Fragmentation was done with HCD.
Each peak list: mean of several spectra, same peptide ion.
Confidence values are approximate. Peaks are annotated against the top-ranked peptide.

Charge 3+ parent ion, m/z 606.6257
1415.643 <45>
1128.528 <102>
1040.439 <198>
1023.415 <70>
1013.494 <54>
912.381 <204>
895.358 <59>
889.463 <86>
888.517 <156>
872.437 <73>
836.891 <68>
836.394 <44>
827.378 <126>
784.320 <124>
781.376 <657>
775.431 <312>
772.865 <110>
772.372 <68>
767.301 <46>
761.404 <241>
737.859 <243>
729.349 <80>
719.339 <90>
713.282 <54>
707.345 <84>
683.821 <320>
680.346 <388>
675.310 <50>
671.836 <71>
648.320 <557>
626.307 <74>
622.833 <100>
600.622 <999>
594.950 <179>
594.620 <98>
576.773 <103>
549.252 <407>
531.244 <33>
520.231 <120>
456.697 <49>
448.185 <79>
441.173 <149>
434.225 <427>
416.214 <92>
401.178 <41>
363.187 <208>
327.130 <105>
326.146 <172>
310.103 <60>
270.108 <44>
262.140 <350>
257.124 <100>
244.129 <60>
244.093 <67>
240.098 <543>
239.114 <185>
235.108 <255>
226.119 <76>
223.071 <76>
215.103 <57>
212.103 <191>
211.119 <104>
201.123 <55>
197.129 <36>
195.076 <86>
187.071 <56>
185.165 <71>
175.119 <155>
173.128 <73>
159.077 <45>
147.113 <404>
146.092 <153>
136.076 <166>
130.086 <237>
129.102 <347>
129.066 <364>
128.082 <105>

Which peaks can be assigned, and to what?
147.113 y1 +K | 262.140 y2 +D | 363.187 y3 +T | 434.225 y4 +A | 549.252 y5 +D | 648.320 y6 +V | 761.404 y7 +I | 889.463 y8 +Q | 622.833 y11++ +RAQ | 680.346 y12++ +D | 737.859 y13++ +N[Deamidated] | 781.376 y14++ +S | 257.124 b2 +QQ | 401.178 b7++ | 129.102 y1-H2O | 130.086 y1-NH3 | 244.129 y2-H2O | 416.214 y4-H2O | 531.244 y5-H2O | 872.437 y8-NH3 | 671.836 y12-NH3++ | 729.349 y13-NH3++ | 772.372 y14-H2O++ | 772.865 y14-NH3++ | 836.891 y15-NH3++ | 239.114 b2-H2O | 240.098 b2-NH3 | 326.146 b3-H2O | 327.130 b3-NH3 | 441.173 b4-H2O | 713.282 b6-NH3 | 784.320 b7-NH3 | 912.381 b8-NH3 | 456.697 b8-NH3++ | 1040.439 b9-NH3 | 520.231 b9-H2O++ | 576.773 b10-H2O++ | 626.307 b11-H2O++ | 683.821 b12-H2O++ | 719.339 b13-H2O++ | 827.378 b15-H2O++ | 600.622 precursor-H2O+++ | 159.077 internal DA-CO | 187.071 internal DA | 215.103 internal VD

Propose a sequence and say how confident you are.
QQSN[Deamidated]DRAQQIVDATDK
Match confidence: firm

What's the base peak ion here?
m/z 600.622 is precursor-H2O+++: the whole peptide after loss of water.

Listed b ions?
b2 and b7.

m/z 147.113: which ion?
m/z 147.113 is identified as y1, representing the last residue (K), charge 1+.

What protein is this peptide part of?
Transaldolase B (talB, P0A870), residues 61 to 76.